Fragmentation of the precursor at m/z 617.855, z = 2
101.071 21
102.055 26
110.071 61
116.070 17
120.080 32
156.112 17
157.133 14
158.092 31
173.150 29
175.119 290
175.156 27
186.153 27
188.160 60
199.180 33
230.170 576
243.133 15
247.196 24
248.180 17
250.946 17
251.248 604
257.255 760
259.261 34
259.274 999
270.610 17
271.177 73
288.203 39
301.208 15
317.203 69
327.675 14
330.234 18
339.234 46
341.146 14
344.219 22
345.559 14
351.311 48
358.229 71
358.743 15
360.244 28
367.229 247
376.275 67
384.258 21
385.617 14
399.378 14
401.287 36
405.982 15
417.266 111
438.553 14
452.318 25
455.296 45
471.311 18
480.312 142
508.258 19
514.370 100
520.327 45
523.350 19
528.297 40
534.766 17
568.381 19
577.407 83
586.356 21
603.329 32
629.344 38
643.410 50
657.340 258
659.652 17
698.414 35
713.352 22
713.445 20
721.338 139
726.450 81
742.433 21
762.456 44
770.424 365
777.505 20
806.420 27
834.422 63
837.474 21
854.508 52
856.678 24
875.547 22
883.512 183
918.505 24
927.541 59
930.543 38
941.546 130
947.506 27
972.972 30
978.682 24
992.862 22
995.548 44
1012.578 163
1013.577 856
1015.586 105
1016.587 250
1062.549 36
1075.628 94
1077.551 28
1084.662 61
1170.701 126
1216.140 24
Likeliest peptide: [+229.1629]-SQM[+15.9949]ELIIR - good, 90%
Explained intensity: 30%
Bond coverage: 6 of 7
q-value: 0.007
Species: Mytilus galloprovincialis
Stretches of unproven order: Q2-M3
Fragment ions:
* 101.071 = immonium Q
* 102.055 = immonium E
* 158.092 = y1-NH3
* 175.119 = y1
* 230.170 = tag ion
* 271.177 = y2-NH3
* 288.203 = y2
* 317.203 = b1
* 384.258 = y3-NH3
* 401.287 = y3
* 417.266 = a2
* 514.370 = y4
* 528.297 = b3-CH4SO
* 643.410 = y5
* 657.340 = b4-CH4SO
* 721.338 = b4
* 726.450 = y6-CH4SO
* 770.424 = b5-CH4SO
* 834.422 = b5
* 854.508 = y7-CH4SO
* 883.512 = b6-CH4SO
* 918.505 = y7
* 947.506 = b6

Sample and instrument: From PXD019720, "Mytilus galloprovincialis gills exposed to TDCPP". Organism: Mytilus galloprovincialis. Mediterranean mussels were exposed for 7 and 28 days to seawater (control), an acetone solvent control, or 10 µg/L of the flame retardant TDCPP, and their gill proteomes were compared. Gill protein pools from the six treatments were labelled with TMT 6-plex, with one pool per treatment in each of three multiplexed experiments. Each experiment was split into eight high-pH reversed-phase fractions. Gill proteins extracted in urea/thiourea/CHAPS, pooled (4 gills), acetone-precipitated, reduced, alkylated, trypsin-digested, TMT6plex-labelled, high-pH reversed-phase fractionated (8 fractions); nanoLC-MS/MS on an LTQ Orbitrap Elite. Sample conditions: run type: fraction series; material: gills; mixed conditions: control, solvent control (acetone) and TDCPP 10 µg/L at 7 and 28 days; extract: high pH reversed-phase peptide fraction; fraction: fraction 5. The peptides come from proteins digested with trypsin. For these measurements the instrument was LTQ Orbitrap Elite.